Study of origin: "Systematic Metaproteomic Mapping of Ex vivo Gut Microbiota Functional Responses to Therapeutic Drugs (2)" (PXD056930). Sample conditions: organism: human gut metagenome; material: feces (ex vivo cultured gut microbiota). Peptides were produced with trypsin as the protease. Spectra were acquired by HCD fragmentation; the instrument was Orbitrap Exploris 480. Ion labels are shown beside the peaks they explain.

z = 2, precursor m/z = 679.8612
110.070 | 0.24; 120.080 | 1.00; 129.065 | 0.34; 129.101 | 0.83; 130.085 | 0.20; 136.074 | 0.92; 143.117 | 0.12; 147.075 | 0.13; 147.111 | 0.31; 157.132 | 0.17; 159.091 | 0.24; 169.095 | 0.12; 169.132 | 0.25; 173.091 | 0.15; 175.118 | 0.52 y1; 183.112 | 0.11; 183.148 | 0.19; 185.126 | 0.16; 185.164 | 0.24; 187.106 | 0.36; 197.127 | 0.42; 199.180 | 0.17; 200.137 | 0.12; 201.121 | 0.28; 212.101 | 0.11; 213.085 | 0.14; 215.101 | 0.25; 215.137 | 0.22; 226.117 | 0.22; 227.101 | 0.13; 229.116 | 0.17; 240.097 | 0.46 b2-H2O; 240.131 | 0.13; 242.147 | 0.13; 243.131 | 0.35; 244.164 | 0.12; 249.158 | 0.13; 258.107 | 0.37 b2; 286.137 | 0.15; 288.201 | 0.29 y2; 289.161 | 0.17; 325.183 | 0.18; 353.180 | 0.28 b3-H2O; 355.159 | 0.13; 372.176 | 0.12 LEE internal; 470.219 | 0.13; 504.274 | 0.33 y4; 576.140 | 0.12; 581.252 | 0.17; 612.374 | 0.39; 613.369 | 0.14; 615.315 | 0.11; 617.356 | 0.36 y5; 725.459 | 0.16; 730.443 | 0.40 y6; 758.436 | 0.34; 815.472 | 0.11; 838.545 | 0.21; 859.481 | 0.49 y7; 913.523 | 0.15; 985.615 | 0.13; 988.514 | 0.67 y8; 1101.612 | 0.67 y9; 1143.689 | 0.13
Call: EQLEELLSELR
Probability: 0.99
Modifications: none; Formula: C58H99N15O22; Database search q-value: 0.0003; Measured neutral mass: 1357.708 Da; Stretches of unproven order: E1-Q2, S8-E9